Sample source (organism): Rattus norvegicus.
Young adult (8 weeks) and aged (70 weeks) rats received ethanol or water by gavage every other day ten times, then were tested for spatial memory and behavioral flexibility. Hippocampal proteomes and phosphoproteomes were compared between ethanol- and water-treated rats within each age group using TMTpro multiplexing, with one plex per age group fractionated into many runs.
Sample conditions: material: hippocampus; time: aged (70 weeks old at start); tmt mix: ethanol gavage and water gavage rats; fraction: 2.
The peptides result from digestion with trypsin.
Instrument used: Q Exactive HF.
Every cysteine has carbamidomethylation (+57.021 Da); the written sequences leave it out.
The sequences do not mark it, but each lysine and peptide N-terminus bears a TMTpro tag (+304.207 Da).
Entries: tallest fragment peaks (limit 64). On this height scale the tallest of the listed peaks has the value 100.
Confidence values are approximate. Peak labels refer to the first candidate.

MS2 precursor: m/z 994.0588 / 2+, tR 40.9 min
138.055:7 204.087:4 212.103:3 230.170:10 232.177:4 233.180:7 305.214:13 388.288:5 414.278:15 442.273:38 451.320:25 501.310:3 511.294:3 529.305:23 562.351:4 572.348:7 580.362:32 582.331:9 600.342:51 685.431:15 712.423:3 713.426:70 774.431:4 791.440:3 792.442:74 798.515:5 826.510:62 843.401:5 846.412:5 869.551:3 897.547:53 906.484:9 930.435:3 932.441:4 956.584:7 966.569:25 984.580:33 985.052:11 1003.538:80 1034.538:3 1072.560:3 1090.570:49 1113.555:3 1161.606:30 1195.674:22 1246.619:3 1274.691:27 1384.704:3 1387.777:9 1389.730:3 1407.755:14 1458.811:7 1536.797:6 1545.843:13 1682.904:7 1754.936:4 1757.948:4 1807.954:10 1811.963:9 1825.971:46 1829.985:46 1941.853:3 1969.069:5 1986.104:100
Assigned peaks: 451.32 = y1 | 580.36 = y2 | 792.44 = y4 | 906.48 = y5 | 1003.54 = y6 | 1090.57 = y7 | 1161.61 = y8 | 1274.69 = y9 | 1387.78 = y10 | 1458.81 = y11 | 1545.84 = y12 | 442.27 = b1 | 529.31 = b2 | 600.34 = b3 | 713.43 = b4 | 826.51 = b5 | 897.55 = b6 | 984.58 = b7 | 1195.67 = b9 | 1407.76 = b11 | 1536.80 = b12 | 562.35 = y2-H2O | 774.43 = y4-H2O | 1072.56 = y7-H2O | 511.29 = b2-H2O | 582.33 = b3-H2O | 966.57 = b7-H2O | 414.28 = a1 | 501.31 = a2 | 572.35 = a3 | 685.43 = a4 | 798.52 = a5 | 869.55 = a6 | 956.58 = a7 | 985.05 = prec-H2O^2 | 212.10 = internal-PN | 305.21 = whole tag
Peptide call: HSAILASPNPDEK
Match confidence: 99%
Modifications: only the fixed ones; Mass error: -0.0 ppm; Explained intensity: 74%; Backbone bonds with an ion: 11 of 12; Source protein: Syntaxin-1A (Stx1a, P32851); Species: Rattus norvegicus; Residues the ladder does not order: P10-D11